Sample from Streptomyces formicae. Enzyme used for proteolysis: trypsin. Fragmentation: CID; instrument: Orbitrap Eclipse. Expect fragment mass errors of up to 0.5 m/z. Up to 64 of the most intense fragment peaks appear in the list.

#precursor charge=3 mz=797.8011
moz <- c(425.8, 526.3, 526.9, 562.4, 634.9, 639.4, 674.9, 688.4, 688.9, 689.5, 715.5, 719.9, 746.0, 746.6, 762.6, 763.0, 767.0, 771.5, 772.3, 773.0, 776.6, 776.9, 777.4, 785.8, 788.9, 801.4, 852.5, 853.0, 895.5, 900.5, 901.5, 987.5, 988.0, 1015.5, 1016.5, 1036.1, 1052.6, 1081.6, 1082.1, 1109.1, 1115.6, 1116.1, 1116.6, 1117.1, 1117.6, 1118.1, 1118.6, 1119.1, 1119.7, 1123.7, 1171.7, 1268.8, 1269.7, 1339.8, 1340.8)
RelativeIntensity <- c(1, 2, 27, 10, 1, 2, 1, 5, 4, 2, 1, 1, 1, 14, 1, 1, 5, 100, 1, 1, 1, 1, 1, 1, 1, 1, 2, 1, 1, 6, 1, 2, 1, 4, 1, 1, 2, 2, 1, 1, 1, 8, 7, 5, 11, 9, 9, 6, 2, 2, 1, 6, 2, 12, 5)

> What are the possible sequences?
1) (tmtpro)-IK(tmtpro)SDAPGVDVIGGNIATR: 99%

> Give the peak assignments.
688.4 (y7), 900.5 (y9), 1015.5 (y10), 1171.7 (y12), 1268.8 (y13), 1339.8 (y14), 771.5 (y16 2+), 987.5 (y17 2+), 526.9 (b4 2+), 562.4 (b5 2+), 688.9 (b8 2+), 746.6 (b9 2+), 901.5 (y9 isotope), 1016.5 (y10 isotope), 1269.7 (y13 isotope), 1340.8 (y14 isotope)

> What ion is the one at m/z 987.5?
m/z 987.5, ion y17 2+, the last 17 residues (KSDAPGVDVIGGNIATR), charge 2+.

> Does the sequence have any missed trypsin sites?
1 in total, after K2.